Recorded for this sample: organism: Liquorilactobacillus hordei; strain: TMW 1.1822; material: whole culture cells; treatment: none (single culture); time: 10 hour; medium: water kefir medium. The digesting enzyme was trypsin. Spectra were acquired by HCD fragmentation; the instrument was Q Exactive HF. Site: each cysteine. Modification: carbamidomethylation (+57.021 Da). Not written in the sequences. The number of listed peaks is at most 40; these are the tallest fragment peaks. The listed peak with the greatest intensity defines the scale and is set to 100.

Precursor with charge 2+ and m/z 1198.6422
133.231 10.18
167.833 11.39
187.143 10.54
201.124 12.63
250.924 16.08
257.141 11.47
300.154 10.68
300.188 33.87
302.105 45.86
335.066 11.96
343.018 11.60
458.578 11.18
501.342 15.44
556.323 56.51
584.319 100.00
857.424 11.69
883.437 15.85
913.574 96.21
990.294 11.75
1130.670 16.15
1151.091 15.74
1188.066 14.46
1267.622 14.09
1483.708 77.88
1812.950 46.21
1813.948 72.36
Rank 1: TVVFHPSDEGVVTDPTTLQIIK
Confidence in the match: highly likely, 90%
Modifications: none; Error: +2.7 ppm; From protein: DNA-directed RNA polymerase subunit beta (rpoB, A0A3Q8CXX9); Protein positions: 334-355; Taxon: Liquorilactobacillus hordei; Residues the ladder does not order: T1-V2, F4-H5, P6-D8, E9-V12, T13-D14, P15-L18, Q19-K22
Peaks accounted for:
133.231 10.18 (?)
167.833 11.39 (?)
187.143 10.54 (?)
201.124 12.63 (b2)
250.924 16.08 (?)
257.141 11.47 (?)
300.154 10.68 (internal PTT)
300.188 33.87 (b3)
302.105 45.86 (?)
335.066 11.96 (?)
343.018 11.60 (?)
458.578 11.18 (?)
501.342 15.44 (y4)
556.323 56.51 (a5)
584.319 100.00 (b5)
857.424 11.69 (?)
883.437 15.85 (b8)
913.574 96.21 (y8)
990.294 11.75 (?)
1130.670 16.15 (?)
1151.091 15.74 (?)
1188.066 14.46 (?)
1267.622 14.09 (b12)
1483.708 77.88 (b14)
1812.950 46.21 (y17)
1813.948 72.36 (y17+i)